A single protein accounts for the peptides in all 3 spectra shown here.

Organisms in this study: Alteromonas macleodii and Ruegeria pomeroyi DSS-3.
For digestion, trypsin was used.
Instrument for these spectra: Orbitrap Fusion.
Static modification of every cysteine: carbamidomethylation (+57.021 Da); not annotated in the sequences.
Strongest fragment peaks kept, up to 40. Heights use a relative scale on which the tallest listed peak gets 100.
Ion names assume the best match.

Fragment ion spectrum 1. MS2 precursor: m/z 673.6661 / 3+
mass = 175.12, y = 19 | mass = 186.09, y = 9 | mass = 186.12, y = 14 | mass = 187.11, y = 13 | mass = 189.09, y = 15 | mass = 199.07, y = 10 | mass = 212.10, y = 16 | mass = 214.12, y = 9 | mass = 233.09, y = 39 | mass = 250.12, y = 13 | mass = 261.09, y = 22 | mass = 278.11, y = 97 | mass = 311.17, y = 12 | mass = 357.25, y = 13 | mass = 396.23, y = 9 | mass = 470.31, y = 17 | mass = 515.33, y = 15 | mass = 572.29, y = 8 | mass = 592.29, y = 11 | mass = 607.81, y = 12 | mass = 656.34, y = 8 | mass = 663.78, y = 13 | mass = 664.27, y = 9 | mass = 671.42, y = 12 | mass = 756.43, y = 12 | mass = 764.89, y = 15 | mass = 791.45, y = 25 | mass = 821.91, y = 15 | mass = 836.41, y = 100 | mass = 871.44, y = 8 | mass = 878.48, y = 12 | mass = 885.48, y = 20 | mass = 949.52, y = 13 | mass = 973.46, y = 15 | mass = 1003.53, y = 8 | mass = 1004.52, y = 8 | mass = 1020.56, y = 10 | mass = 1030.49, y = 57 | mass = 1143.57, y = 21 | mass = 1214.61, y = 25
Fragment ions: 175.12 is y1, 186.12 is internal-NV-CO, 214.12 is internal-NV, 250.12 is a2, 261.09 is b2-NH3, 278.11 is b2, 572.29 is y11(2+), 592.29 is y6, 607.81 is y12(2+), 764.89 is y16(2+), 821.91 is y17(2+), 836.41 is y8, 871.44 is y18(2+), 973.46 is y9, 1030.49 is y10, 1143.57 is y11, 1214.61 is y12
Best candidate: YNVNGGSIAIGHPFGMTGAR
Estimated confidence: 99%

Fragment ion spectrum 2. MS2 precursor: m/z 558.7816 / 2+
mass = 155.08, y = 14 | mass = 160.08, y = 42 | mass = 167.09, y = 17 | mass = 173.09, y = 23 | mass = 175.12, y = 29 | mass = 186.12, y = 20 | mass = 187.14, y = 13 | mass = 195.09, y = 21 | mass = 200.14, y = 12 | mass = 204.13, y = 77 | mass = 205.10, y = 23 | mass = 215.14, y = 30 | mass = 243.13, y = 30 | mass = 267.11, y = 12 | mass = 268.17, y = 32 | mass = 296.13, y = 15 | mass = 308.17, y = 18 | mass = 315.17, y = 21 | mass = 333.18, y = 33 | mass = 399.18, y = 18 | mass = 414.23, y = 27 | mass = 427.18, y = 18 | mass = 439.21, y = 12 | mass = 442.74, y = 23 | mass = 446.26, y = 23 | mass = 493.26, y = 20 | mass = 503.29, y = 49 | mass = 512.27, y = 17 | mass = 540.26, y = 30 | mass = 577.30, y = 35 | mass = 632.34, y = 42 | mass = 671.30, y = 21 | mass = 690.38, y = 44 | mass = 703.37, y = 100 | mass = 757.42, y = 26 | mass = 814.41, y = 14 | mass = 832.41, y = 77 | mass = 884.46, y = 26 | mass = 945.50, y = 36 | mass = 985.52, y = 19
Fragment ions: 186.12 is y2-H2O, 204.13 is y2, 205.10 is a2, 296.13 is internal-TGH, 308.17 is internal-GHL, 315.17 is y3-H2O, 399.18 is a4, 414.23 is y7(2+), 427.18 is b4, 439.21 is internal-GHLM, 442.74 is y8(2+), 446.26 is y4, 493.26 is y9(2+), 512.27 is a5, 540.26 is b5, 577.30 is y5, 671.30 is b6, 690.38 is y6, 884.46 is y8, 985.52 is y9
Best candidate: MTGHLMLEGK
Estimated confidence: 99%
Likely also present: ATLEAEGIGTR [z=2] - 173.09 is b2, 175.12 is y1, 503.29 is y5, 632.34 is y6, 703.37 is y7, 832.41 is y8, 945.50 is y9

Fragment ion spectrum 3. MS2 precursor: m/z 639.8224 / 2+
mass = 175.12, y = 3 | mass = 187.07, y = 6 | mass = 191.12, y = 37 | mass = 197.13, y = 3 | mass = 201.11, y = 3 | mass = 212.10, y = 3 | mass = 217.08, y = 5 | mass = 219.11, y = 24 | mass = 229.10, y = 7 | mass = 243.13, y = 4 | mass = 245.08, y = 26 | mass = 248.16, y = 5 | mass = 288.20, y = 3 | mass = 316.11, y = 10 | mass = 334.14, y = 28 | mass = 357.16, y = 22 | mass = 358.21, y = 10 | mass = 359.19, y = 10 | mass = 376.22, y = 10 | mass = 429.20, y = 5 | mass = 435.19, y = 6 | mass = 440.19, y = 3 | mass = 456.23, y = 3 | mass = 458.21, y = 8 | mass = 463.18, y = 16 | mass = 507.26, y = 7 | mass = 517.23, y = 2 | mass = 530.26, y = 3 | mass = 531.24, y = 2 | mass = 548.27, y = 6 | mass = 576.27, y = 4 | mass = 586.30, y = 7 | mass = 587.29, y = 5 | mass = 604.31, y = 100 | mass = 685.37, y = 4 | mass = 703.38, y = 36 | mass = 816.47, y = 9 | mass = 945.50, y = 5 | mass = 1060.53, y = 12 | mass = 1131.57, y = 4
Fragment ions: 187.07 is internal-AD, 191.12 is a2, 197.13 is internal-VP, 201.11 is internal-PM-CO, 217.08 is internal-DE-CO, 219.11 is b2, 229.10 is internal-PM, 243.13 is internal-EI, 245.08 is internal-DE, 248.16 is y2, 316.11 is internal-ADE, 334.14 is b3, 357.16 is internal-PMQ, 358.21 is y3-H2O, 359.19 is y3-NH3, 376.22 is y3, 429.20 is internal-ADEI, 435.19 is a4, 456.23 is internal-VPMQ, 458.21 is internal-PMQT, 463.18 is b4, 507.26 is y4, 548.27 is a5, 576.27 is b5, 586.30 is y5-H2O, 587.29 is y5-NH3, 604.31 is y5, 685.37 is y6-H2O, 703.38 is y6, 816.47 is y7, 945.50 is y8, 1060.53 is y9, 1131.57 is y10
Best candidate: FADEIVPMQTK
Estimated confidence: 99%

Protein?
acetyl-CoA C-acyltransferase (SPO0773, Q5LVC9, Ruegeria pomeroyi).

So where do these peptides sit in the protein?
FADEIVPMQTK (184-194), YNVNGGSIAIGHPFGMTGAR (336-355), MTGHLMLEGK (356-365).

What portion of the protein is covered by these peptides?
The coverage comes to 41 of 391 residues, or 10%.